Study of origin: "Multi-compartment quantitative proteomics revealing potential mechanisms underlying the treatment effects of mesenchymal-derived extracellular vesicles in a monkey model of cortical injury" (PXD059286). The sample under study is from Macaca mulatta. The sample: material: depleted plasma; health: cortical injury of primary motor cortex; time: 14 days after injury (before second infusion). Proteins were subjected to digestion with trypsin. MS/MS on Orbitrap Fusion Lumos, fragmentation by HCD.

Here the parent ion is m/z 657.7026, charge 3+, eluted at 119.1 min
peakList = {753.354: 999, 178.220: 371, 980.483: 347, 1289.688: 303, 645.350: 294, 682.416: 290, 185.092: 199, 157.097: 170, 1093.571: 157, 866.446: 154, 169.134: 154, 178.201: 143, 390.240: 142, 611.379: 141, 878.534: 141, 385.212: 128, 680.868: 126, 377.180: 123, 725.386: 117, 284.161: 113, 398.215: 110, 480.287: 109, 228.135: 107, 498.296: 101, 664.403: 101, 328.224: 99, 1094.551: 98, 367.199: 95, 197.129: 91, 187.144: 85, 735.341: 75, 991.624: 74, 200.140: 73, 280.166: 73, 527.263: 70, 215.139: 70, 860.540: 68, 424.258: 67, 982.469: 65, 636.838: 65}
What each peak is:
398.215: y_3 +HNK
527.263: y_4 +E
753.354: y_6 +PE
377.180: y_6++
866.446: y_7 +L
980.483: y_8 +N
1093.571: y_9 +I
1289.688: y_11 +PV
645.350: y_11++
680.868: y_12++ +A
185.092: b_2 +SP
284.161: b_3 +V
385.212: b_4 +T
498.296: b_5 +L
611.379: b_6 +L
682.416: b_7 +A
878.534: b_9 +PV
991.624: b_10 +I
735.341: y_6-H2O
636.838: y_11-NH3++
367.199: b_4-H2O
480.287: b_5-H2O
664.403: b_7-H2O
860.540: b_9-H2O
157.097: a_2
169.134: internal PV-CO
187.144: internal TL-CO
197.129: internal PV
200.140: internal IN-CO
215.139: internal TL
228.135: internal IN
328.224: internal TLL
424.258: internal PVIN
Call: SPVTLLAPVINLPEEHNK
Probability: 98%
Modifications: none; Theoretical neutral mass: 1970.0837 Da; Share of listed intensity explained: 84%; Bond coverage: 12 of 17; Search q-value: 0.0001; Residues the ladder does not order: S1-P2, P8-V9, P13-E14, H16-K18